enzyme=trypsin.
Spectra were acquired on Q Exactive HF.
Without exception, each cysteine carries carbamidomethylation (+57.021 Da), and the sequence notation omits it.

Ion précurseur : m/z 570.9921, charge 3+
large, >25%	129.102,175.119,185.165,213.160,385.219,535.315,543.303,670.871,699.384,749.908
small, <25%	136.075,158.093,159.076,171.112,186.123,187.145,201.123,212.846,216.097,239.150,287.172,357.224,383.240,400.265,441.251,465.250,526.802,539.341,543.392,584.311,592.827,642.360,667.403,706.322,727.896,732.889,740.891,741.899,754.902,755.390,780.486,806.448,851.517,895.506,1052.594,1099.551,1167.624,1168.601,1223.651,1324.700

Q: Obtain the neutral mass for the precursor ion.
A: 1709.954 Da, where the mass equals 3 times (m/z − 1.00728).

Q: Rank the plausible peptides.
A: VLTGGVDSNALQRPKR
Probability: 99%

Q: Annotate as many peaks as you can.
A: [(158.093, "y1-NH3"), (159.076, "internal TG"), (175.119, "y1"), (185.165, "a2"), (213.160, "b2"), (216.097, "internal TGG"), (383.240, "y3-NH3"), (400.265, "y3"), (526.802, "y9-NH3++"), (535.315, "y9++"), (539.341, "y4-NH3"), (584.311, "y10-NH3++"), (592.827, "y10++"), (642.360, "y11++"), (667.403, "y5-NH3"), (670.871, "y12++"), (699.384, "y13++"), (749.908, "y14++"), (780.486, "y6-NH3"), (806.448, "y15++"), (851.517, "y7-NH3"), (1052.594, "y9-NH3"), (1167.624, "y10-NH3")]

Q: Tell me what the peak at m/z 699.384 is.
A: m/z 699.384 is labelled y13++, which refers to the last 13 residues (GGVDSNALQRPKR), charge 2+.

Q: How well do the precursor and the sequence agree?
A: Theoretical m/z = 570.9918, thus error = +0.5 ppm.

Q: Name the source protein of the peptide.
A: Transcription termination factor Rho (rho, A0A1I7NSF4, Hyphomicrobium facile), residues 287 to 302 (other genes whose proteins hold it: 1).